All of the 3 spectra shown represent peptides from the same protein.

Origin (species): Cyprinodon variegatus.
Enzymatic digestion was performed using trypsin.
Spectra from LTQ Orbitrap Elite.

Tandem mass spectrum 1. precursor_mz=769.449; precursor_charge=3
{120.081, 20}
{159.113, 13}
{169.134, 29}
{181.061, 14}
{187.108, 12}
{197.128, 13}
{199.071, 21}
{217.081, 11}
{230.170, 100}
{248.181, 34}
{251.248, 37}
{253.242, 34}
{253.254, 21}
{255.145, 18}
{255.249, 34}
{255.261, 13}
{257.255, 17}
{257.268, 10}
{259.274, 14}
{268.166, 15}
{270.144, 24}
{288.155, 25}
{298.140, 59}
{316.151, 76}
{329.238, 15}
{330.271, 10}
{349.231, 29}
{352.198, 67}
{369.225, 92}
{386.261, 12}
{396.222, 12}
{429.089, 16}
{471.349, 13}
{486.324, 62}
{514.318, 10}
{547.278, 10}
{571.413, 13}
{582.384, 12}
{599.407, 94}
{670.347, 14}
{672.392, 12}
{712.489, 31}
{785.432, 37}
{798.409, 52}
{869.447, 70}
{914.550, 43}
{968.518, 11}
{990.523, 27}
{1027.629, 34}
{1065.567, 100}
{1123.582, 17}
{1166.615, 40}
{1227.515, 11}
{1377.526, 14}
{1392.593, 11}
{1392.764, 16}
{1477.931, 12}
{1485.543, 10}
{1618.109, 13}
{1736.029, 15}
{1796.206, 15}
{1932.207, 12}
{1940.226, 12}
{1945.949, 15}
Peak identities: SV-CO internal at 159.113; PV-CO internal at 169.134; SV internal at 187.108; PV internal at 197.128; b2-H2O at 199.071; b2 at 217.081; tag ion at 230.170; y2-NH3 at 255.145; PVA internal at 268.166; a3 at 288.155; b3-H2O at 298.140; b3 at 316.151; y3-NH3 at 352.198; y3 at 369.225; PVAGA internal at 396.222; K[+229.1629]L internal at 471.349; QK[+229.1629] internal at 486.324; b7++ at 514.318; LQK[+229.1629] internal at 599.407; y6 at 670.347; LQK[+229.1629]L internal at 712.489; y8 at 798.409; y9 at 869.447; b6 at 914.550; y10 at 968.518; b7 at 1027.629; y11 at 1065.567; y12 at 1166.615; y14 at 1392.764
Candidate: [+42.0106]-SSVLQK[+229.1629]LITPVAGATAEPPR [99%]

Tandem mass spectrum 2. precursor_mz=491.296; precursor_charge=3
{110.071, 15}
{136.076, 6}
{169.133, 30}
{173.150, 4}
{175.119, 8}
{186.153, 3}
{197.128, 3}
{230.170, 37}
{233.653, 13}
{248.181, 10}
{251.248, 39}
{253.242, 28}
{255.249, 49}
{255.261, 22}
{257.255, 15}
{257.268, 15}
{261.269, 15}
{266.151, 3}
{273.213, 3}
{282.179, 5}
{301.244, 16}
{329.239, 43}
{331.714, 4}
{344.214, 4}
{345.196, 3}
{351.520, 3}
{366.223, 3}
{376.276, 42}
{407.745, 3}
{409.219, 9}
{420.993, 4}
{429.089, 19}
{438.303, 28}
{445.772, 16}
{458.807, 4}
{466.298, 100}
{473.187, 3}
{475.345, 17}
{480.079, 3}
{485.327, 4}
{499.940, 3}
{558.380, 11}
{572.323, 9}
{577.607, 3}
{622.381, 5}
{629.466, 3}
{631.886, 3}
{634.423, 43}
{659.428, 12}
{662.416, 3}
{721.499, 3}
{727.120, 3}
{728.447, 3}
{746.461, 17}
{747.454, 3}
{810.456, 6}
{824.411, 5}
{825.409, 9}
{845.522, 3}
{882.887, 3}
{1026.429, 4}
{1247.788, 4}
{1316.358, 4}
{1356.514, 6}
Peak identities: immonium H at 110.071; tag ion at 230.170; b2++ at 233.653; b3++ at 282.179; a1 at 301.244; b1 at 329.239; b4++ at 331.714; b5-H2O++ at 366.223; y1 at 376.276; a2 at 438.303; b2 at 466.298; y2 at 475.345; y3-CH4SO at 558.380; y8++ at 572.323; y3 at 622.381; a4 at 634.423; y4-CH4SO at 659.428; b4 at 662.416; y5-CH4SO at 746.461; y5 at 810.456
Candidate: [+229.1629]-VHPVSTM[+15.9949]VK[+229.1629] [99%]

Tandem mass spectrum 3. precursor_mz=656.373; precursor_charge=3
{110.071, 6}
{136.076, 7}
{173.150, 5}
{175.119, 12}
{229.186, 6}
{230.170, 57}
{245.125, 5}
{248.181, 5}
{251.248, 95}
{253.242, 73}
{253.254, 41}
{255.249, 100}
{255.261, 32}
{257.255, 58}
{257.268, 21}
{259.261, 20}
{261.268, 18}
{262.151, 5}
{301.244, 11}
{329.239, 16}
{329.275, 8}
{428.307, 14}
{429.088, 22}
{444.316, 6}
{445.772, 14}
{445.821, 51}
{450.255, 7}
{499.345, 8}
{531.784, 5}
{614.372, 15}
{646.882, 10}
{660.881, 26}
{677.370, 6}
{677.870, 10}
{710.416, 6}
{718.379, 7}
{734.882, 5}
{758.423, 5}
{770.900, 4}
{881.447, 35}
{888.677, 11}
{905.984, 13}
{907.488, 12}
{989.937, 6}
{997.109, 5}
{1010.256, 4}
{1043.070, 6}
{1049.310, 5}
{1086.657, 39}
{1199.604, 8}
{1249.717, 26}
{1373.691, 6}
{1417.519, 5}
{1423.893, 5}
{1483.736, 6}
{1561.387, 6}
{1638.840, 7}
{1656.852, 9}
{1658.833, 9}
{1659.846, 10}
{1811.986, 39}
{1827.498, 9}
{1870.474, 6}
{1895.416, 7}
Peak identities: immonium Y at 136.076; y1 at 175.119; tag ion at 230.170; y2-NH3 at 245.125; y2 at 262.151; a1 at 301.244; b1 at 329.239; b2 at 428.307; b3 at 499.345; b4 at 614.372; b8++ at 660.881; y10++ at 677.370; b9++ at 710.416; y7 at 718.379; y11++ at 734.882; y8 at 881.447; b6 at 1086.657; b7 at 1249.717
Candidate: [+229.1629]-VVADK[+229.1629]DYAVTANSR [99%]

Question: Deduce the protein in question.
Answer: L-lactate dehydrogenase (A0A3Q2GQM8).

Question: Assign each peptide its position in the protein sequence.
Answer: SSVLQKLITPVAGATAEPPR (2-21), VVADKDYAVTANSR (78-91), VHPVSTMVK (271-279).

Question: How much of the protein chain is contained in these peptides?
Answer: Coverage by residue: 43 of 334 (13%).